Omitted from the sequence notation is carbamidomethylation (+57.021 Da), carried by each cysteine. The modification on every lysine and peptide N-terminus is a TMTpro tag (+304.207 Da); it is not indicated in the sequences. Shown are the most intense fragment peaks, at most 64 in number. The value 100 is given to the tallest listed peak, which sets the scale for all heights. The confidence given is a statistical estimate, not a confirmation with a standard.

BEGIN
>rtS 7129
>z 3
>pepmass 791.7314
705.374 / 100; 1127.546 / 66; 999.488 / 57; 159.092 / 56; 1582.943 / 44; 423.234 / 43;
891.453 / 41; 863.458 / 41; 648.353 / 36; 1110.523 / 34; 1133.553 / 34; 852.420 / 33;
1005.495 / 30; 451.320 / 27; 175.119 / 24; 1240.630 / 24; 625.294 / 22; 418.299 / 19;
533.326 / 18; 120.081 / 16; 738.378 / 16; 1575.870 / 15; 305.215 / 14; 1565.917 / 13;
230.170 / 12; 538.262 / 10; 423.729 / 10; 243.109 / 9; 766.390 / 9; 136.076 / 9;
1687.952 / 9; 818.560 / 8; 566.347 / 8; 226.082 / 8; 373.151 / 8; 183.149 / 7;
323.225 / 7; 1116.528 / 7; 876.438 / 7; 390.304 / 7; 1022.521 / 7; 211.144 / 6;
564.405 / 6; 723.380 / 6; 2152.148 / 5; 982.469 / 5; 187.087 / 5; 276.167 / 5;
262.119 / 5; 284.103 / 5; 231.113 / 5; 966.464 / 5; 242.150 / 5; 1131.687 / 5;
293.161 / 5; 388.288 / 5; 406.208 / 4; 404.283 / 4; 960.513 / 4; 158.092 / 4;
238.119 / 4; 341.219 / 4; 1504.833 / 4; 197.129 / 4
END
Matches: {"LDDGWNQIQFNLSDFTR": "99%"}
Modified residues: only the fixed ones
Formula: C100[13C]7H158N26[15N]2O33
Calculated mass: 2372.1722 Da
Mass error: +0.1 ppm
Bond coverage: 16 of 16
Species: Mus musculus
Order not shown by the fragments: none
Matched peaks: 175.12 is y1, 276.17 is y2, 423.23 is y3, 538.26 is y4, 625.29 is y5, 738.38 is y6, 852.42 is y7, 999.49 is y8, 1127.55 is y9, 1240.63 is y10, 418.30 is b1, 533.33 is b2, 648.35 is b3, 705.37 is b4, 891.45 is b5, 1005.50 is b6, 1133.55 is b7, 158.09 is y1-NH3, 406.21 is y3-NH3, 982.47 is y8-NH3, 1110.52 is y9-NH3, 1116.53 is b7-NH3, 390.30 is a1, 863.46 is a5, 242.15 is internal QI, 243.11 is internal NQ, 262.12 is internal FN, 120.08 is immonium F, 159.09 is immonium W, 305.22 is cleaved tag

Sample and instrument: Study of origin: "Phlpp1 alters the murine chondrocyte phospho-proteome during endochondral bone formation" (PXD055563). The sample is from Mus musculus. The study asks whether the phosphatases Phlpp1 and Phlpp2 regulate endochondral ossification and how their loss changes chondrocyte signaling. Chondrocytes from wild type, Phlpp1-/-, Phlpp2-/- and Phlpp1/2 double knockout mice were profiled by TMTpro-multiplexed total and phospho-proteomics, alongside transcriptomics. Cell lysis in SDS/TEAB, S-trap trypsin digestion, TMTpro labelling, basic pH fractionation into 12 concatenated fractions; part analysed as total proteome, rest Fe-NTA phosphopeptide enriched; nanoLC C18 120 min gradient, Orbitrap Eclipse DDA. The protease here was trypsin.